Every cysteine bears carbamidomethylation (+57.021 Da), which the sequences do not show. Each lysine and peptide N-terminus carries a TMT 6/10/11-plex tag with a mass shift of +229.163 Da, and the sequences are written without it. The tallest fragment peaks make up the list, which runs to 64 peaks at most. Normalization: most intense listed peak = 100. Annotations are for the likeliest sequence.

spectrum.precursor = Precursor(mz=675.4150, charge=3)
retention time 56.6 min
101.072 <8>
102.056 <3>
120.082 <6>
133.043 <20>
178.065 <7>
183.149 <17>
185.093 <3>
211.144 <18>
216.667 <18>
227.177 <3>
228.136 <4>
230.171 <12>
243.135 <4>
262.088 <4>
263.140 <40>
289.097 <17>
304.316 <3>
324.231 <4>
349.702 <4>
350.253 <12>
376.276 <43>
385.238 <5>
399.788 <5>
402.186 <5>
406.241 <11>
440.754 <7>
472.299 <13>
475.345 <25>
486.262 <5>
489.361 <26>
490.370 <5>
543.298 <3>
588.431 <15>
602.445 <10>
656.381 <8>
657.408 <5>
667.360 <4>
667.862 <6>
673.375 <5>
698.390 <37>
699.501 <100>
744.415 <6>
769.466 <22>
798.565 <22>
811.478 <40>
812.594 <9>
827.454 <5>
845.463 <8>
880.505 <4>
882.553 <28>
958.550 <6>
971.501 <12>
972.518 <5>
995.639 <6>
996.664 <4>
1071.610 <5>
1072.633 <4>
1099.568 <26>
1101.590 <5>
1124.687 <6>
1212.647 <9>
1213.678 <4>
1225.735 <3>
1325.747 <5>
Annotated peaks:
376.276  y_1 +K
489.361  y_2 +L
602.445  y_3 +L
699.501  y_4 +P
350.253  y_4(2+)
812.594  y_5 +L
472.299  b_2 +LE
698.390  b_4 +PE
811.478  b_5 +L
971.501  b_6 +C
1099.568  b_7 +Q
1212.647  b_8 +I
1325.747  b_9 +L
183.149  int. LP-CO
211.144  int. LP
227.177  int. IL
243.135  int. EL
289.097  int. CQ
324.231  int. ILP
101.072  imm Q
102.056  imm E
133.043  imm C(cam)
230.171  whole tag
Top hit: LEPELCQILPLLK
Confidence: 99%
Other possibilities: nothing close
Modified residues: only the fixed ones
Monoisotopic mass: 2023.2157 Da
Backbone bonds with an ion: 10 of 12
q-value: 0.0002
Observed mass: 2023.223 Da
Stretches of unproven order: L1-E2, P3-E4

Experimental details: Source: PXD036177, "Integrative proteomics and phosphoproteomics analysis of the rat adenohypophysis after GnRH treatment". Derived from Rattus norvegicus. Conditions of this sample: material: adenohypophysis; multiplexed conditions: negative control and GnRH (gonadorelin) treated. Proteolytic enzyme: trypsin. How were the spectra acquired? On Q Exactive HF, using HCD.